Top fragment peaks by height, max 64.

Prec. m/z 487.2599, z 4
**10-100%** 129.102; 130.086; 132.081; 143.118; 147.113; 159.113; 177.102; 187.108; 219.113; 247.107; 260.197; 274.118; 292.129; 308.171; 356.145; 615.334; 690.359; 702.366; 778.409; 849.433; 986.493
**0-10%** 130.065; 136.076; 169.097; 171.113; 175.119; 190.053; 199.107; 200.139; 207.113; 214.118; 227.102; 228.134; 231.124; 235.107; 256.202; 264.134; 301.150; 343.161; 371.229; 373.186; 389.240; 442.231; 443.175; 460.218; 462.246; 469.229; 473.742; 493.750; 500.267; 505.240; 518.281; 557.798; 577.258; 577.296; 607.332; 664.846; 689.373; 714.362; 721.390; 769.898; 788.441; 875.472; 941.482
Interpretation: (+57.02)-FSVNLDVKHFSPEELK
P(correct): 70%
Fragment assignments: y1-H2O+ = 129.102, y1-NH3+ = 130.086, y1+ = 147.113, internal SV-CO = 159.113, internal SV-H2O = 169.097, a1+ = 177.102, internal SV = 187.108, internal PE-CO = 199.107, internal NL-CO = 200.139, internal FS-CO = 207.113, internal VN = 214.118, internal PE = 227.102, internal NL = 228.134, internal FS = 235.107, y2+ = 260.197, a2+ = 264.134, b2-H2O+ = 274.118, b2+ = 292.129, internal SVN = 301.150, y5++ = 308.171, internal NLD = 343.161, internal PEE = 356.145, y3-H2O+ = 371.229, b3-H2O+ = 373.186, y3+ = 389.240, internal VNLD = 442.231, internal SPEE = 443.175, internal PEEL = 469.229, y8++ = 493.750, y4-H2O+ = 500.267, b4+ = 505.240, y4+ = 518.281, y9++ = 557.798, y10++ = 607.332, y5+ = 615.334, y11++ = 664.846, y6+ = 702.366, y12++ = 721.390, y13-NH3++ = 769.898, y13++ = 778.409, y7+ = 849.433, y8+ = 986.493

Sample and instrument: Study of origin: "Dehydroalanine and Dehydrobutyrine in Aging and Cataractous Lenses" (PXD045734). The sample analysed here came from Homo sapiens. Sample conditions: material: lens fiber cells; extract: urea-insoluble fraction; lens region: cortex. The protein sample was treated with trypsin for digestion. Mass spectrometer Q Exactive, fragmentation HCD.